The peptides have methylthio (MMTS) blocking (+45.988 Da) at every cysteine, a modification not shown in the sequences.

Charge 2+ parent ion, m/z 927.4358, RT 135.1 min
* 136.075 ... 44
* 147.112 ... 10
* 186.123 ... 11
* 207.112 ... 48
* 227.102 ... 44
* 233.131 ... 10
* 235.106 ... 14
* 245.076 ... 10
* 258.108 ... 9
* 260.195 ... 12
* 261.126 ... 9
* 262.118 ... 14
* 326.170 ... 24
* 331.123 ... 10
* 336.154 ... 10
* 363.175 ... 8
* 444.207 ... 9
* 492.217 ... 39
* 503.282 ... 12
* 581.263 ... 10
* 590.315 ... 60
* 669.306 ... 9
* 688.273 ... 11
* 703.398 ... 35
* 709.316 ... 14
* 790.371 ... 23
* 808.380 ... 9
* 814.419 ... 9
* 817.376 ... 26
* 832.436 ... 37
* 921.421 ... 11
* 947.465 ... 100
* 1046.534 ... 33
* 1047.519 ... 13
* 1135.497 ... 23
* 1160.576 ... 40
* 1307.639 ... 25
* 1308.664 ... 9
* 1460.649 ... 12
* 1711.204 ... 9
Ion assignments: 147.112 is y1 +K, 260.195 is y2 +L, 503.282 is y4 +NE, 590.315 is y5 +S, 703.398 is y6 +L, 832.436 is y7 +E, 947.465 is y8 +D, 1046.534 is y9 +V, 1160.576 is y10 +N, 1307.639 is y11 +F, 814.419 is y7-H2O, 245.076 is int(DE), 258.108 is int(QE), 262.118 is int(FN), 331.123 is int(SNE), 444.207 is int(ELSN)
Candidates, best first:
1. STTQEFNVDELSNELK (prob. 90%)
Molecular formula: C78H124N20O32; Calculated mass: 1852.8691 Da; Intensity explained: 49%; Bonds covered: 10 of 15; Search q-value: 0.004; Species: Saccharomyces cerevisiae; Cleavage: one end was not made by the enzyme

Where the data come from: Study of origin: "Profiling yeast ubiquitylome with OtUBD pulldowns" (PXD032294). Origin (species): Saccharomyces cerevisiae. The study tests an affinity resin built from a high-affinity ubiquitin-binding domain (OtUBD) for enriching ubiquitylated proteins from budding yeast lysates. One experiment compares OtUBD resin with a control resin under native and denaturing lysis. A second compares OtUBD-enriched ubiquitylomes of wild-type yeast with E3 ligase deletion strains (bre1Δ, pib1Δ) by label-free quantitation. The sample: material: whole cell lysate, affinity pulldown eluate; medium: YPD; time: mid-exponential phase. The proteins were cleaved with trypsin. The measurements were made on Q Exactive.